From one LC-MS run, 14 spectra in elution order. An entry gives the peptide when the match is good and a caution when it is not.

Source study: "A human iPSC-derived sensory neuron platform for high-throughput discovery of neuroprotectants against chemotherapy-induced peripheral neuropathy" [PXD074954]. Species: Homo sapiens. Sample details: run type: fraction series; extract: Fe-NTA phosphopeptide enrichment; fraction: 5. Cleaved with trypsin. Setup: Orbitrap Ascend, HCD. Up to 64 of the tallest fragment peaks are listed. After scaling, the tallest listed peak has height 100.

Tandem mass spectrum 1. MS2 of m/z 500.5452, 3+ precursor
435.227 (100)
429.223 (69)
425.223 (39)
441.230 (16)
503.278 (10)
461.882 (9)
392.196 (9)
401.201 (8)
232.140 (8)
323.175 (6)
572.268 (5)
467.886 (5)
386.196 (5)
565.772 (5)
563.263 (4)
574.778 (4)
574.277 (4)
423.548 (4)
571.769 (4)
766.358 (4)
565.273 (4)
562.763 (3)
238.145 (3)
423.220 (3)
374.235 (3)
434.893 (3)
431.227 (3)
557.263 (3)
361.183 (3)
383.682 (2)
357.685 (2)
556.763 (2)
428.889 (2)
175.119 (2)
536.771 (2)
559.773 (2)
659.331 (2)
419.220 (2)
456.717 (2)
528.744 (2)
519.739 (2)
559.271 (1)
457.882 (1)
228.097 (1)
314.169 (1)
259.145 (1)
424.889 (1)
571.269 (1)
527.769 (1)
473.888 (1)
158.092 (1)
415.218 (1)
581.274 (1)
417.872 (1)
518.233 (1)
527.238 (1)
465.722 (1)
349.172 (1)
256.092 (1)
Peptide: [TMTpro]-S[Phospho]ESS[Phospho]QREGR
Confidence: 80%
Lower-ranked matches: [TMTpro]-S[Phospho]ES[Phospho]SQREGR, probability 5%
Organism: Homo sapiens
Ion assignments, taking the likeliest candidate: b2-H3PO4 = 503.278; y7-H3PO4++ = 401.201; y2 = 232.140; y5++ = 323.175; prec-H3PO4+++ = 467.886; y3 = 361.183; y6-H3PO4++ = 357.685; y1 = 175.119; y5-H2O++ = 314.169; y4++ = 259.145; y1-NH3 = 158.092; y8-H3PO4++ = 465.722

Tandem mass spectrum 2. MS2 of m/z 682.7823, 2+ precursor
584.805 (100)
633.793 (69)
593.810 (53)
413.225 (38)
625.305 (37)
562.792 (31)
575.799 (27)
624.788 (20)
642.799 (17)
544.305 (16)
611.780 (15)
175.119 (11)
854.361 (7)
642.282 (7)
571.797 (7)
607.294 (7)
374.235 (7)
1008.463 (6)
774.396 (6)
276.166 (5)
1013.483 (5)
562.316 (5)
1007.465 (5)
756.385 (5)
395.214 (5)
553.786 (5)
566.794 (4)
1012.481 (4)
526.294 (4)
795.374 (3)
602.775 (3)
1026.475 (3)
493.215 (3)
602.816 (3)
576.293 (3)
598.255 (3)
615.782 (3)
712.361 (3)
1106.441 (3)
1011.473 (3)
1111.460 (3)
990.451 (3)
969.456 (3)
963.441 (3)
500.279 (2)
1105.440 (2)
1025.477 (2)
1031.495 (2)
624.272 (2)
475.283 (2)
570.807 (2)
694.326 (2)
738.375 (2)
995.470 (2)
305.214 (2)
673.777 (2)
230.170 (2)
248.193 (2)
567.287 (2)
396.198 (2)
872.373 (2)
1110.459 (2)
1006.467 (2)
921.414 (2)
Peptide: [TMTpro]-S[Phospho]TS[Phospho]PDHTR
Confidence: 98%
Precursor mass error: +0.4 ppm | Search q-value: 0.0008 | Organism: Homo sapiens | Order not fixed by the main ion series: S1-S3, P4-D5
Ion assignments: prec-H3PO4++ = 633.793; y3 = 413.225; y5 = 625.305; y1 = 175.119; b5-H3PO4 = 854.361; b3-H3PO4 = 642.282; y5-H2O = 607.294; y2 = 276.166; y3-H2O = 395.214; y7-H3PO4 = 795.374; b2-H3PO4 = 475.283; y6-H3PO4 = 694.326; tag ion = 305.214; prec-H2O++ = 673.777; y3-NH3 = 396.198

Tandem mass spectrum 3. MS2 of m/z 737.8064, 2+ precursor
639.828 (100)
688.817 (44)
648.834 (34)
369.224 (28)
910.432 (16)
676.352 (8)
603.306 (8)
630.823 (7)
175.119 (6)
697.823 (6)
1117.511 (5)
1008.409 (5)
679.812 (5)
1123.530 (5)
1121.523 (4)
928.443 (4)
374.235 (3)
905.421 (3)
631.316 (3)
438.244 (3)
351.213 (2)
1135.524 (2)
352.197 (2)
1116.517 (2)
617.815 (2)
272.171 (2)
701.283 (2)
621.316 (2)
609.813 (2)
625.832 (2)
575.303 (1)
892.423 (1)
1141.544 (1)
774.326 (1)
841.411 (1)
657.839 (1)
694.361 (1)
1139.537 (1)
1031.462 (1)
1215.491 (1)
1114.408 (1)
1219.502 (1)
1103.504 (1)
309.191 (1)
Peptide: [TMTpro]-S[Phospho]GGDTHS[Phospho]PPR
Confidence: 99%
Precursor mass error: +0.5 ppm | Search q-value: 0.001 | Organism: Homo sapiens | Order not fixed by the main ion series: S1-D4, T5-S7
Ion assignments: prec-H3PO4++ = 688.817; y3 = 369.224; y6-H3PO4 = 676.352; b4-H3PO4 = 603.306; y1 = 175.119; b7-H3PO4 = 1008.409; y9-H3PO4 = 905.421; y4-H3PO4 = 438.244; y3-H2O = 351.213; y3-NH3 = 352.197; y2 = 272.171; b4 = 701.283; y5-H3PO4 = 575.303; y6 = 774.326; b6-H3PO4 = 841.411

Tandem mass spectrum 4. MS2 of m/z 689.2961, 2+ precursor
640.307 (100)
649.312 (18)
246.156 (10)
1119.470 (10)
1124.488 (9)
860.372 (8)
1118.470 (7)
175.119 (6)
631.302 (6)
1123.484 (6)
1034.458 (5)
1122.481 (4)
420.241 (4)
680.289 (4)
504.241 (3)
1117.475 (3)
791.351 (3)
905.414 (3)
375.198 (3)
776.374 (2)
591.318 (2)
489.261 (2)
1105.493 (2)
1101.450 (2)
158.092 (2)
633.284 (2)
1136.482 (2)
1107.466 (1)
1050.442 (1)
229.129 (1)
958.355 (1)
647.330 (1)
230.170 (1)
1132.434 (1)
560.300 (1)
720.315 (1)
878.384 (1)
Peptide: [TMTpro]-DS[Phospho]ASEEEAR
Confidence: 99%
Precursor mass error: -0.4 ppm | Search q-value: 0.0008 | Organism: Homo sapiens | Order not fixed by the main ion series: none
Ion assignments: prec-H3PO4++ = 640.307; y2 = 246.156; y8-H3PO4 = 860.372; y1 = 175.119; b7-H3PO4 = 1034.458; b1 = 420.241; prec-H2O++ = 680.289; y4 = 504.241; y7 = 791.351; b6-H3PO4 = 905.414; y3 = 375.198; b5-H3PO4 = 776.374; b2-H3PO4 = 489.261; b8-H3PO4 = 1105.493; y1-NH3 = 158.092; y5 = 633.284; y2-NH3 = 229.129; y8 = 958.355; b4-H3PO4 = 647.330; b7 = 1132.434; b3-H3PO4 = 560.300; y6 = 720.315

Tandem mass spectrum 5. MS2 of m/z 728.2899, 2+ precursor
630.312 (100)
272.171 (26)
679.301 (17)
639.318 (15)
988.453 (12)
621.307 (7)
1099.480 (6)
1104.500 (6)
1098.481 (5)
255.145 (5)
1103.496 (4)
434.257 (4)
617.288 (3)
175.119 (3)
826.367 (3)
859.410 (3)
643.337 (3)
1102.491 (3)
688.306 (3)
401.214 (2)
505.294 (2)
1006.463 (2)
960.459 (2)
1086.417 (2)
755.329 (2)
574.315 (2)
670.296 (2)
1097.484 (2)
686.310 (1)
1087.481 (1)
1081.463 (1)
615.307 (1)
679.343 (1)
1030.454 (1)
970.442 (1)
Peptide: [TMTpro]-EAS[Phospho]S[Phospho]SEEPR
Confidence: 95%
Precursor mass error: +0.0 ppm | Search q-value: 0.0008 | Organism: Homo sapiens | Order not fixed by the main ion series: S5-E6
Ion assignments: y2 = 272.171; prec-H3PO4++ = 679.301; y2-NH3 = 255.145; b1 = 434.257; y5 = 617.288; y1 = 175.119; y3 = 401.214; b2 = 505.294; b3-H3PO4 = 574.315; y6-H3PO4 = 686.310

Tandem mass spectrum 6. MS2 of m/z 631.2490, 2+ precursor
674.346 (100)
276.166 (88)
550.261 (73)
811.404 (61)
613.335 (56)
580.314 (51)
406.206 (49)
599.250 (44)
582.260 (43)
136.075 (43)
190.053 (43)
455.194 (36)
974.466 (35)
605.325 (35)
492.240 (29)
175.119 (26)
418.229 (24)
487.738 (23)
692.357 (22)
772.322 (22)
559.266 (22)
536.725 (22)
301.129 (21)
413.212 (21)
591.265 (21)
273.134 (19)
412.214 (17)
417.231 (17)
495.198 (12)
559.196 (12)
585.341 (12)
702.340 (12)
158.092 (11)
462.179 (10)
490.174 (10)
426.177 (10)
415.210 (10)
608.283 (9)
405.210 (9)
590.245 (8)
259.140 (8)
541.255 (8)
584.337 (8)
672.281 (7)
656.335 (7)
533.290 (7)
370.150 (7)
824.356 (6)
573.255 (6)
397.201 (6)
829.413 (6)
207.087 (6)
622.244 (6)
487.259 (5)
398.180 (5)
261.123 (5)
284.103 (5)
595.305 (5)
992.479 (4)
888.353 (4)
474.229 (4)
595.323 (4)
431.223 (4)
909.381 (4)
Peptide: [Acetyl]-M[Oxidation]YHS[Phospho]LSETR
Confidence: 99%
Precursor mass error: -0.9 ppm | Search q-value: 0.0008 | Organism: Homo sapiens | Order not fixed by the main ion series: none
Ion assignments: y6-H3PO4 = 674.346; y2 = 276.166; y7-H3PO4 = 811.404; y7-H3PO4++ = 406.206; prec-CH4SO++ = 599.250; prec-H3PO4++ = 582.260; imm. Y = 136.075; b1 = 190.053; y7++ = 455.194; y8-H3PO4 = 974.466; y5 = 605.325; y4 = 492.240; y1 = 175.119; y8-H3PO4++ = 487.738; y6 = 772.322; y8++ = 536.725; YH internal = 301.129; YH-CO internal = 273.134; b4-H3PO4 = 559.196; y1-NH3 = 158.092; a3 = 462.179; b3 = 490.174; b3-CH4SO = 426.177; y3 = 405.210; y2-NH3 = 259.140; b5-H3PO4 = 672.281; prec-H2O++ = 622.244; b7-H3PO4 = 888.353; y4-H2O = 474.229; y7 = 909.381

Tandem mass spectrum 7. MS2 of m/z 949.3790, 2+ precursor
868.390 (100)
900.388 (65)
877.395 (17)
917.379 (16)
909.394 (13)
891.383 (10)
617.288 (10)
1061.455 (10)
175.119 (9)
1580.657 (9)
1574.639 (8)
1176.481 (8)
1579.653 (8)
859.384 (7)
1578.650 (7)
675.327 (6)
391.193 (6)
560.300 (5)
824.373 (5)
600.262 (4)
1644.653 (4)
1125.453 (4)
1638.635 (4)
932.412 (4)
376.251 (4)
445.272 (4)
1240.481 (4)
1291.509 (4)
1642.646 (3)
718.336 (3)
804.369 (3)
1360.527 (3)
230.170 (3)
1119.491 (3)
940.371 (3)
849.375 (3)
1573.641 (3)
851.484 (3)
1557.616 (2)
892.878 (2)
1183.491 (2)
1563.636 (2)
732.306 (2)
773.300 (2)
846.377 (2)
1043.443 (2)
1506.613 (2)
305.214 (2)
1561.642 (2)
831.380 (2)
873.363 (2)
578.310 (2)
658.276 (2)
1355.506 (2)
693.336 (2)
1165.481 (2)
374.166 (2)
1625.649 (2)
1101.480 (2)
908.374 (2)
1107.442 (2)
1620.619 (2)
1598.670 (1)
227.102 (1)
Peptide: [TMTpro]-AS[Phospho]DDEM[Oxidation]MTPESER
Confidence: 95%
Precursor mass error: -0.5 ppm | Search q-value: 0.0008 | Organism: Homo sapiens | Order not fixed by the main ion series: E5-M6, P9-E10, S11-E12
Ion assignments: prec-H3PO4++ = 900.388; prec-CH4SO++ = 917.379; y5 = 617.288; y9-CH4SO = 1061.455; y1 = 175.119; y10-CH4SO = 1176.481; b4-H3PO4 = 675.327; y3 = 391.193; b3-H3PO4 = 560.300; y5-NH3 = 600.262; y9 = 1125.453; y8-CH4SO = 932.412; b1 = 376.251; b2-H3PO4 = 445.272; y10 = 1240.481; y11-CH4SO = 1291.509; y6 = 718.336; b5-H3PO4 = 804.369; prec-H2O++ = 940.371; y7 = 849.375; b8-H3PO4 = 1183.491; b4 = 773.300; tag ion = 305.214; b3 = 658.276; y11 = 1355.506; y3-NH3 = 374.166; b12-H3PO4 = 1625.649; y9-H2O = 1107.442

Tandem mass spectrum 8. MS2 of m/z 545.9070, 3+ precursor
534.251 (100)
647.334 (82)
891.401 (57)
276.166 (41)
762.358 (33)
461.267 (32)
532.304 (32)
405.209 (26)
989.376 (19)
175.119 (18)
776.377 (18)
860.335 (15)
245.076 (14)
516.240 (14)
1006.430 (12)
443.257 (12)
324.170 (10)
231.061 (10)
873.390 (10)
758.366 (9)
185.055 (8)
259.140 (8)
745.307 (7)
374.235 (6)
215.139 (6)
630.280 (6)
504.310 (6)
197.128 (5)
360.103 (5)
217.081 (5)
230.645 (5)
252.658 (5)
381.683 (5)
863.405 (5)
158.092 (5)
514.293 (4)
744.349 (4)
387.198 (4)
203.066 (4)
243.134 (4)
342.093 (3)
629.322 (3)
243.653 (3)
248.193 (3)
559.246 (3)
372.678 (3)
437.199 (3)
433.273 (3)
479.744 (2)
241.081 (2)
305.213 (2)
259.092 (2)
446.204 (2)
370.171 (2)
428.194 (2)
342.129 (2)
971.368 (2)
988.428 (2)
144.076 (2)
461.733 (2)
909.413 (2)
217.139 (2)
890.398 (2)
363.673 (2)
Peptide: [TMTpro]-S[Phospho]SADDEIEETR
Confidence: 70%
Lower-ranked matches: [TMTpro]-SS[Phospho]ADDEIEETR, probability 25%
Organism: Homo sapiens
Ion assignments, taking the likeliest candidate: y4 = 534.251; y5 = 647.334; y7 = 891.401; y2 = 276.166; b5-H3PO4 = 762.358; b2-H3PO4 = 461.267; b3-H3PO4 = 532.304; y3 = 405.209; b6 = 989.376; y1 = 175.119; y6 = 776.377; b5 = 860.335; DE internal = 245.076; y4-H2O = 516.240; y8 = 1006.430; y5++ = 324.170; DD internal = 231.061; y7-H2O = 873.390; y6-H2O = 758.366; y2-NH3 = 259.140; b4 = 745.307; EI-CO internal = 215.139; b3 = 630.280; DDE internal = 360.103; DE-CO internal = 217.081; y1-NH3 = 158.092; y3-H2O = 387.198; DD-CO internal = 203.066; EI internal = 243.134; DDE-H2O internal = 342.093; y5-H2O = 629.322; b2 = 559.246; y7-H2O++ = 437.199; EE-H2O internal = 241.081; tag ion = 305.213; EE internal = 259.092; y7++ = 446.204; b6-H2O = 971.368; y8-H2O = 988.428

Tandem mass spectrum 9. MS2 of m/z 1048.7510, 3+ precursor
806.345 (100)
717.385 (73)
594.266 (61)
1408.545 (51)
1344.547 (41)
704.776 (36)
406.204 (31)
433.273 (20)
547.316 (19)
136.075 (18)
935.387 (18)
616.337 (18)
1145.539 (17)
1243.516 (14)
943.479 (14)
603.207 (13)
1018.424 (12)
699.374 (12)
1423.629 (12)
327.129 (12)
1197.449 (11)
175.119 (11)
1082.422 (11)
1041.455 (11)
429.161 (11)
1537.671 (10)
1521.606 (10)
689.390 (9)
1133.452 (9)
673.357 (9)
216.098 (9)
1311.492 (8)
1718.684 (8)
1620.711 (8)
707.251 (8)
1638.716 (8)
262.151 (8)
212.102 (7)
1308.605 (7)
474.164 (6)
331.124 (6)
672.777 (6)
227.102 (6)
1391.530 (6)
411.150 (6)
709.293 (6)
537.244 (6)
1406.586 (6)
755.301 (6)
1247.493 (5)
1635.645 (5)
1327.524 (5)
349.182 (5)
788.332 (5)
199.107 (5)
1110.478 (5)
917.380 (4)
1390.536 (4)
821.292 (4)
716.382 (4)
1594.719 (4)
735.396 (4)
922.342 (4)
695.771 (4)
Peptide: [TMTpro]-QNS[Phospho]TPESDYDNTPNDM[Oxidation]EPDGMGSSR
Confidence: 60%
Lower-ranked matches: [TMTpro]-QNST[Phospho]PESDYDNTPNDM[Oxidation]EPDGMGSSR, probability 40%
Organism: Homo sapiens
Ion assignments, taking the likeliest candidate: y8 = 806.345; b4-H3PO4 = 717.385; y6 = 594.266; y13 = 1408.545; y13-CH4SO = 1344.547; y13++ = 704.776; y4 = 406.204; b1 = 433.273; b2 = 547.316; imm. Y = 136.075; y9 = 935.387; b3-H3PO4 = 616.337; b8-H3PO4 = 1145.539; b8 = 1243.516; b6-H3PO4 = 943.479; PNDM[Oxidation]E internal = 603.207; y10-CH4SO = 1018.424; b10-H3PO4 = 1423.629; PND internal = 327.129; y11 = 1197.449; y1 = 175.119; y10 = 1082.422; b6 = 1041.455; PESD internal = 429.161; b11-H3PO4 = 1537.671; b10 = 1521.606; y11-CH4SO = 1133.452; NT internal = 216.098; y12 = 1311.492; b12-H2O = 1718.684; PESDYD internal = 707.251; b12-H3PO4 = 1638.716; y2 = 262.151; PN internal = 212.102; b9-H3PO4 = 1308.605; PNDM[Oxidation] internal = 474.164; DNT internal = 331.124; y13-CH4SO++ = 672.777; PE internal = 227.102; y13-NH3 = 1391.530; y7 = 709.293; y5 = 537.244; b9 = 1406.586; y14++ = 755.301; y12-CH4SO = 1247.493; b11 = 1635.645; y3 = 349.182; y8-H2O = 788.332; TP internal = 199.107; b7-H2O = 1110.478; y9-H2O = 917.380; y13-H2O = 1390.536; y13-H2O++ = 695.771

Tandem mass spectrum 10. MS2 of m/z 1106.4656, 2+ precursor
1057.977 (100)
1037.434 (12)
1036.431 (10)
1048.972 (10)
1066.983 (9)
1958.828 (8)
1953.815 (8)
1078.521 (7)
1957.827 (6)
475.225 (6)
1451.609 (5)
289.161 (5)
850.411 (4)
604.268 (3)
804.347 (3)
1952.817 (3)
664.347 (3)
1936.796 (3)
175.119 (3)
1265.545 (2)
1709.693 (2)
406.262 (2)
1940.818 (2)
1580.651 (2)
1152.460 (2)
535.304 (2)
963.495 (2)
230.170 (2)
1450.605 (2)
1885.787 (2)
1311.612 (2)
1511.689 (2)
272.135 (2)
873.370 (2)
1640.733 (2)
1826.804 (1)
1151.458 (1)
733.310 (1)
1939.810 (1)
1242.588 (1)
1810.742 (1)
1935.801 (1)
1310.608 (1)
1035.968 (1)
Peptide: [TMTpro]-TEEGEIDYS[Phospho]AEEGENR
Confidence: 99%
Precursor mass error: -0.5 ppm | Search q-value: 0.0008 | Organism: Homo sapiens | Order not fixed by the main ion series: G4-E5, Y8-S9, G13-E14
Ion assignments: y9-H3PO4 isotope = 1037.434; y9-H3PO4 = 1036.431; b7 = 1078.521; y4 = 475.225; y2 = 289.161; b5 = 850.411; y5 = 604.268; y7 = 804.347; b3 = 664.347; y1 = 175.119; b1 = 406.262; y10-H3PO4 isotope = 1152.460; b2 = 535.304; b6 = 963.495; y13-H3PO4 = 1450.605; b9-H3PO4 isotope = 1311.612; y2-NH3 = 272.135; y8-H3PO4 = 873.370; y10-H3PO4 = 1151.458; y6 = 733.310; b9-H3PO4 = 1310.608

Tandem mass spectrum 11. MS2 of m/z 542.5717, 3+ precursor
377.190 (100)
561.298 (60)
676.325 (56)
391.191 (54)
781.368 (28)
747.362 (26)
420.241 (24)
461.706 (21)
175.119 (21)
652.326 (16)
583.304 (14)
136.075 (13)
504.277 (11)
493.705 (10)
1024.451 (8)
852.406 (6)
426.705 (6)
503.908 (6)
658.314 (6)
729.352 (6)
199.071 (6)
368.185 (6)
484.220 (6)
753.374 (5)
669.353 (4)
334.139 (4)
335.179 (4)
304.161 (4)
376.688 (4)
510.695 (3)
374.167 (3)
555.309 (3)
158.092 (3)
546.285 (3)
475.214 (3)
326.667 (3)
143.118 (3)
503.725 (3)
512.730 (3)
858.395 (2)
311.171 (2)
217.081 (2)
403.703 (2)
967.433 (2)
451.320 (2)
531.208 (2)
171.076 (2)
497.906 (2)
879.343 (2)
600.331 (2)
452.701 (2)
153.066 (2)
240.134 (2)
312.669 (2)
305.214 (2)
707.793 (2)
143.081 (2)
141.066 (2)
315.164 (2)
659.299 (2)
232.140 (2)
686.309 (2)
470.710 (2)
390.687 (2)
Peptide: [TMTpro]-DYS[Phospho]EADGLSER
Confidence: 99%
Precursor mass error: -0.6 ppm | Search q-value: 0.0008 | Organism: Homo sapiens | Order not fixed by the main ion series: S3-E4
Ion assignments: y5 = 561.298; y6 = 676.325; y3 = 391.191; b4-H3PO4 = 781.368; y7 = 747.362; b1 = 420.241; y1 = 175.119; b3-H3PO4 = 652.326; b2 = 583.304; imm. Y = 136.075; y4 = 504.277; b7-H3PO4 = 1024.451; b5-H3PO4 = 852.406; y6-H2O = 658.314; y7-H2O = 729.352; SE-H2O internal = 199.071; y2 = 304.161; y3-NH3 = 374.167; a2 = 555.309; y1-NH3 = 158.092; y8-H2O = 858.395; SE internal = 217.081; b6-H3PO4 = 967.433; b4 = 879.343; tag ion = 305.214; y6-NH3 = 659.299

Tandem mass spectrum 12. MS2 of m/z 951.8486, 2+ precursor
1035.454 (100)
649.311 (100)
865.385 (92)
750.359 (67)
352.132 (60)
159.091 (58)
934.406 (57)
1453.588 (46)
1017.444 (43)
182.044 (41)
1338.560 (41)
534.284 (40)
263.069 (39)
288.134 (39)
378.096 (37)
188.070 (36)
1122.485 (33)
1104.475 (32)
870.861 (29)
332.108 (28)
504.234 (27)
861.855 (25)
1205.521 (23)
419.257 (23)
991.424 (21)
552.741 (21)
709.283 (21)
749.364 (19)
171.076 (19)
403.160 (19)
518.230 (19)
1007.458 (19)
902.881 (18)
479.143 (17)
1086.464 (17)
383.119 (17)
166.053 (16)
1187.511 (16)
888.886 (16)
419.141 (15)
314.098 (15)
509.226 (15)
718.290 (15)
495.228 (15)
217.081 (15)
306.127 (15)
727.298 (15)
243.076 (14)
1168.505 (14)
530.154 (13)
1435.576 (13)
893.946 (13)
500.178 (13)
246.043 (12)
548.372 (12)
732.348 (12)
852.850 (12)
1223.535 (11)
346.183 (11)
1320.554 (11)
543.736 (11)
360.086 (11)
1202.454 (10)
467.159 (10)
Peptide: [TMTpro]-NDDTDS[Phospho]TSTDDM[Oxidation]W
Confidence: 95%
Precursor mass error: -0.4 ppm | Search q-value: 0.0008 | Organism: Homo sapiens | Order not fixed by the main ion series: S6-D10, M12-W13
Ion assignments: b7-H3PO4 = 1035.454; b3 = 649.311; b5 = 865.385; b4 = 750.359; y2 = 352.132; imm. W = 159.091; b6-H3PO4 = 934.406; b11-H3PO4 = 1453.588; b10-H3PO4 = 1338.560; b2 = 534.284; DM[Oxidation] internal = 263.069; y2-CH4SO = 288.134; DDM[Oxidation] internal = 378.096; b8-H3PO4 = 1122.485; DDT internal = 332.108; b1 = 419.257; y3-CH4SO = 403.160; TDDM[Oxidation] internal = 479.143; STDD internal = 419.141; DDT-H2O internal = 314.098; DT internal = 217.081; b4-H2O = 732.348; b9-H3PO4 = 1223.535; b8-H2O = 1202.454; y3 = 467.159

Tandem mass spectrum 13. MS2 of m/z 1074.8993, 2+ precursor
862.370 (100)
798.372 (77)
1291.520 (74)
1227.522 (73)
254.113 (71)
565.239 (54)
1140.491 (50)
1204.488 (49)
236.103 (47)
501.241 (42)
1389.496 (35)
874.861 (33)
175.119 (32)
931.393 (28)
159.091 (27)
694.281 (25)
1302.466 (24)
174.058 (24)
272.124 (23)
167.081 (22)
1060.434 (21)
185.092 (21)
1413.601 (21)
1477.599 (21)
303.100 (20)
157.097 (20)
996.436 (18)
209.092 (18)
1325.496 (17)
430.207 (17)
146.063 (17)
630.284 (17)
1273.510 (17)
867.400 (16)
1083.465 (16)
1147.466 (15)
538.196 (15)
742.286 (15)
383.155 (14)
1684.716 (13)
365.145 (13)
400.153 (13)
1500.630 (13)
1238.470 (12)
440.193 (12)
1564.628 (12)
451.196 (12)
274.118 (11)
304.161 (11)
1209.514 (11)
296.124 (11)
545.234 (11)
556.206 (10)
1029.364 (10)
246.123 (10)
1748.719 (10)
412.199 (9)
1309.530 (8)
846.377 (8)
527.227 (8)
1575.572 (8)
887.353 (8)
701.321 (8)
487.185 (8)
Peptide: [Acetyl]-MEPSSWSGSES[Phospho]PAENM[Oxidation]ER
Confidence: 99%
Precursor mass error: +1.3 ppm | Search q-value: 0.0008 | Organism: Homo sapiens | Order not fixed by the main ion series: G8-E10, P12-A13
Ion assignments: y7 = 862.370; y7-CH4SO = 798.372; y12-H3PO4 = 1291.520; PSS-H2O internal = 254.113; y4 = 565.239; y11-H3PO4 = 1204.488; y4-CH4SO = 501.241; y12 = 1389.496; y16-H3PO4++ = 874.861; y1 = 175.119; y8-H3PO4 = 931.393; imm. W = 159.091; y5 = 694.281; y11 = 1302.466; b1 = 174.058; PSS internal = 272.124; PS-H2O internal = 167.081; y9-H3PO4 = 1060.434; PS internal = 185.092; y13-H3PO4 = 1477.599; b2 = 303.100; PS-CO internal = 157.097; y12-CH4SO = 1325.496; a1 = 146.063; y5-CH4SO = 630.284; y10-H3PO4 = 1147.466; b6-H2O = 742.286; b3 = 400.153; y11-CH4SO = 1238.470; y14-H3PO4 = 1564.628; y3 = 451.196; SW internal = 274.118; y2 = 304.161; PSSWS internal = 545.234; b5-H2O = 556.206; y8 = 1029.364; SW-CO internal = 246.123; y16-H3PO4 = 1748.719; y13 = 1575.572; y6-CH4SO = 701.321; b4 = 487.185

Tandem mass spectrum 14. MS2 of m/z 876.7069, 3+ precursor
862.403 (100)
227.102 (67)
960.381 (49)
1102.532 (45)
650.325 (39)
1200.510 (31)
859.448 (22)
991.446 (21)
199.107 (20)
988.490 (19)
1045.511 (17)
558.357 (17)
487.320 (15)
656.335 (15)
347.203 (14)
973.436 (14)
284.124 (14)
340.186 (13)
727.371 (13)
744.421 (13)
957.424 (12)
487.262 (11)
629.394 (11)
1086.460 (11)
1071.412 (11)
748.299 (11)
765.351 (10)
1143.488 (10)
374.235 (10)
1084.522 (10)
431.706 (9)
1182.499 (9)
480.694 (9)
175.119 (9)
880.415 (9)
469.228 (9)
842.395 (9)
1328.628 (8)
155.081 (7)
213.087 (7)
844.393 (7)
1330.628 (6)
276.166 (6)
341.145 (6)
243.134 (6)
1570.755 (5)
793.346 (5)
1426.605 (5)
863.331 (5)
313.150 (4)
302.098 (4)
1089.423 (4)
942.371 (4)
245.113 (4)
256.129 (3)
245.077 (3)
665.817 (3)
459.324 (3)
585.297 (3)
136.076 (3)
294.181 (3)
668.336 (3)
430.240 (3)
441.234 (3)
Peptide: [TMTpro]-S[Phospho]LAADDEGGPELEPDYGT[Phospho]ATR
Confidence: 99%
Precursor mass error: -0.5 ppm | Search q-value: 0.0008 | Organism: Homo sapiens | Order not fixed by the main ion series: S1-L2, P10-E11, Y16-T18
Ion assignments: y8-H3PO4 = 862.403; PE internal = 227.102; y8 = 960.381; b9-H3PO4 = 1102.532; y6-H3PO4 = 650.325; b9 = 1200.510; b6-H3PO4 = 859.448; y9-H3PO4 = 991.446; PE-CO internal = 199.107; b7-H3PO4 = 988.490; b8-H3PO4 = 1045.511; b3-H3PO4 = 558.357; b2-H3PO4 = 487.320; b3 = 656.335; y3 = 347.203; GPE internal = 284.124; PEL internal = 340.186; b4 = 727.371; b5-H3PO4 = 744.421; b6 = 957.424; y5-H3PO4 = 487.262; b4-H3PO4 = 629.394; b7 = 1086.460; y9-H2O = 1071.412; y6 = 748.299; y7-H3PO4 = 765.351; b8 = 1143.488; y8-H3PO4++ = 431.706; b9-H2O = 1182.499; y8++ = 480.694; y1 = 175.119; PELE internal = 469.228; b5 = 842.395; b11-H3PO4 = 1328.628; GP internal = 155.081; PD internal = 213.087; y12-H3PO4 = 1330.628; y2 = 276.166; EGGP internal = 341.145; EL internal = 243.134; b13-H3PO4 = 1570.755; b11 = 1426.605; y7 = 863.331; ADD internal = 302.098; y9 = 1089.423; y8-H2O = 942.371; DE internal = 245.077; y12-H3PO4++ = 665.817; b2 = 585.297; imm. Y = 136.076; y4-H3PO4 = 430.240